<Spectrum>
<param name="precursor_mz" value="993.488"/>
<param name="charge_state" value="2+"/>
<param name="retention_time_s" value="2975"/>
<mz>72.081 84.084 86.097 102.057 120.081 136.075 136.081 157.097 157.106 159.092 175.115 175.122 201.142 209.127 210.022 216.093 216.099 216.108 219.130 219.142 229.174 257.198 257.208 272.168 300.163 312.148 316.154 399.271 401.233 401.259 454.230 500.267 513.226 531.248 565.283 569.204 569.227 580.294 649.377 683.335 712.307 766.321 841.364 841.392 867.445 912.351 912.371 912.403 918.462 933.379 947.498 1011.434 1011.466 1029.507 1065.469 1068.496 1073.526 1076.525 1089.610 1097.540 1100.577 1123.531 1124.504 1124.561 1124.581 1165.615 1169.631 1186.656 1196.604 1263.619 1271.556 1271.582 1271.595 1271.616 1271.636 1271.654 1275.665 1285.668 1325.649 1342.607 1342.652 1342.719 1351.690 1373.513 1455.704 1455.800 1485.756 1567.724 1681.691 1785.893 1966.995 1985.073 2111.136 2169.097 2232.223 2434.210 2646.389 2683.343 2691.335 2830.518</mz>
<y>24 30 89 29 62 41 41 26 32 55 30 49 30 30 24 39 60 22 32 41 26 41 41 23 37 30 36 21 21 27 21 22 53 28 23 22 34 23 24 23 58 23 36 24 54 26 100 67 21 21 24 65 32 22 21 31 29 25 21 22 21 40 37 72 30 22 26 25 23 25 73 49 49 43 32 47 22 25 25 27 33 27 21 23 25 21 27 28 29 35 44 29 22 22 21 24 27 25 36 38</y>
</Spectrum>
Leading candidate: SQSLDLAFLVAEMYRDQ 99%
PTMs: none
Molecular formula: C87H136N22O29S
Calculated mass: 1984.9564 Da
Share of listed intensity explained: 24%
Backbone bonds with an ion: 9 of 16
Order not fixed by the main ion series: S1-Q2, S3-D5, M13-Q17
Fragment matches:
* 72.081 = V immonium
* 86.097 = L/I immonium
* 102.057 = E immonium
* 120.081 = F immonium
* 136.075 = Y immonium
* 216.099 = b2
* 316.154 = internal-SLD
* 513.226 = b5-H2O
* 531.248 = b5
* 712.307 = y5
* 841.364 = y6
* 912.403 = y7
* 1011.466 = y8
* 1124.561 = y9
* 1271.616 = y10
* 1325.649 = y11-NH3
* 1342.652 = y11
* 1455.704 = y12

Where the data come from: Sample from Streptomyces globisporus. Streptomyces isolates from the rhizosphere of wild medicinal plants are screened for novel bioactive compounds, with shotgun proteomics used to support discovery and characterization. Isolates were grown in ISP-4 broth for three days and their intracellular proteins were profiled. The sample: material: mycelium; setting: rhizosphere isolate of wild medicinal plants; medium: ISP-4 broth; time: 3 days growth; extract: intracellular proteins, tryptic digest. Protease for the digest: trypsin. The spectra were recorded on TripleTOF 5600.